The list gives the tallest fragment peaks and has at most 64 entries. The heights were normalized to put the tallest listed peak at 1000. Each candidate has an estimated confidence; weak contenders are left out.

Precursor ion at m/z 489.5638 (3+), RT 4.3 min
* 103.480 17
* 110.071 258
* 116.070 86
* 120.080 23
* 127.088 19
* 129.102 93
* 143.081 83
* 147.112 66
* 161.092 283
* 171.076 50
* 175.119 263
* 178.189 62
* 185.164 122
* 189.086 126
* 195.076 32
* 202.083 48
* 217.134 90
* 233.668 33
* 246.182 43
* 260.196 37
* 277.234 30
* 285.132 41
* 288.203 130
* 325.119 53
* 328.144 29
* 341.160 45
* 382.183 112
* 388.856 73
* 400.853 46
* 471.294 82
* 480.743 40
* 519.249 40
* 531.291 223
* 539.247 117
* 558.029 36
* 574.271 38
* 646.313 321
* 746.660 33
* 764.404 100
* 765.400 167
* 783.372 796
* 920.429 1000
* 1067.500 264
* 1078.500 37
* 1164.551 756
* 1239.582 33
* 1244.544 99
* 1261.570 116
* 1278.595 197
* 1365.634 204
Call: TSNPFHHDQLDR
Confidence: near certain, 99%
Other candidates: none
Modified residues: none | Bonds covered: 9 of 11 | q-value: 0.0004 | Neutral mass: 1465.670 Da | Stretches of unproven order: Q9-D11
Interpreted peaks:
* 103.480 17 "?"
* 110.071 258 "imm(H)"
* 116.070 86 "?"
* 120.080 23 "imm(F)"
* 127.088 19 "?"
* 129.102 93 "?"
* 143.081 83 "?"
* 147.112 66 "?"
* 161.092 283 "a2"
* 171.076 50 "b2-H2O"
* 175.119 263 "y1"
* 178.189 62 "?"
* 185.164 122 "?"
* 189.086 126 "b2"
* 195.076 32 "?"
* 202.083 48 "int(SN)"
* 217.134 90 "?"
* 233.668 33 "?"
* 246.182 43 "?"
* 260.196 37 "?"
* 277.234 30 "?"
* 285.132 41 "int(FH)"
* 288.203 130 "?"
* 325.119 53 "?"
* 328.144 29 "?"
* 341.160 45 "?"
* 382.183 112 "?"
* 388.856 73 "y9+++"
* 400.853 46 "?"
* 471.294 82 "?"
* 480.743 40 "?"
* 519.249 40 "?"
* 531.291 223 "y4"
* 539.247 117 "?"
* 558.029 36 "?"
* 574.271 38 "y9-NH3++"
* 646.313 321 "y5"
* 746.660 33 "?"
* 764.404 100 "?"
* 765.400 167 "?"
* 783.372 796 "y6"
* 920.429 1000 "y7"
* 1067.500 264 "y8"
* 1078.500 37 "?"
* 1164.551 756 "y9"
* 1239.582 33 "?"
* 1244.544 99 "?"
* 1261.570 116 "y10-NH3"
* 1278.595 197 "y10"
* 1365.634 204 "y11"

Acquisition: Digestion of the proteins employed trypsin. The mass spectrometer used for acquisition was Orbitrap Fusion Lumos.